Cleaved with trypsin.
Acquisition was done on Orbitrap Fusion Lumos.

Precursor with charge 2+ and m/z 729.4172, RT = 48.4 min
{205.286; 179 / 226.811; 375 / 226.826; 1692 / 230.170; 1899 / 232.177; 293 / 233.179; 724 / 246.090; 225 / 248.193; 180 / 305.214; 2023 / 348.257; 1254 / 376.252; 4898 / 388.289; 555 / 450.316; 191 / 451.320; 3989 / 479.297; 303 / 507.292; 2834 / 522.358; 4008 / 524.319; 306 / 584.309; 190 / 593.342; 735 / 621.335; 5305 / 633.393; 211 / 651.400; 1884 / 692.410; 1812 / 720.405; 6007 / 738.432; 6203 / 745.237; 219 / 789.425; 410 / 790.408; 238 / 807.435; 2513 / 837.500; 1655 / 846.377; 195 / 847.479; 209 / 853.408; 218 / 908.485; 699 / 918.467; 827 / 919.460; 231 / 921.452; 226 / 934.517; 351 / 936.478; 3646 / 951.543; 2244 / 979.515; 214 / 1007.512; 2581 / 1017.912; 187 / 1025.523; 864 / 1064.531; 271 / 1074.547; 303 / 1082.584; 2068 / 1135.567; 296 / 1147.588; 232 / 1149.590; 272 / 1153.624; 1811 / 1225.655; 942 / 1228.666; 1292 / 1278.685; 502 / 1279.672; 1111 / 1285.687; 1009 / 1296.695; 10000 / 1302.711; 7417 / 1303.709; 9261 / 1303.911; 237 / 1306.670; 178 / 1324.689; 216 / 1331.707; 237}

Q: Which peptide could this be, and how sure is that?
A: [TMTpro]-AMNVSEAK[TMTpro], probability 0.99

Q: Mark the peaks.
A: y(4) 738.432 | b(4) 720.405 | b(3) 621.335 | b(1) 376.252 | y(2) 522.358 | y(1) 451.320 | b(6) 936.478 | b(2) 507.292 | b(7) 1007.512 | b(5) 807.435 | y(6) 951.543 | y(7) 1082.584 | cleaved tag 305.214 | y(3) 651.400 | a(4) 692.410 | y(5) 837.500 | a(1) 348.257 | b(6)-H2O 918.467 | a(3) 593.342 | a(6) 908.485 | b(5)-H2O 789.425 | y(6)-NH3 934.517 | a(2) 479.297 | b(5)-NH3 790.408 | b(6)-NH3 919.460 | MN internal 246.090 | a(7) 979.515 | y(3)-H2O 633.393

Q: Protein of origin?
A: Putative RNA-binding protein (rbpA, Q6MN64), residues 73 to 80.

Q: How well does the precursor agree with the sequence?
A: The calculated value is m/z 729.4175, and the resulting error is -0.4 ppm.

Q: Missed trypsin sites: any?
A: None were missed.

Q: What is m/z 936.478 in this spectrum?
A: The signal at m/z 936.478 corresponds to b(6), namely the first 6 residues (AMNVSE), charge 1+.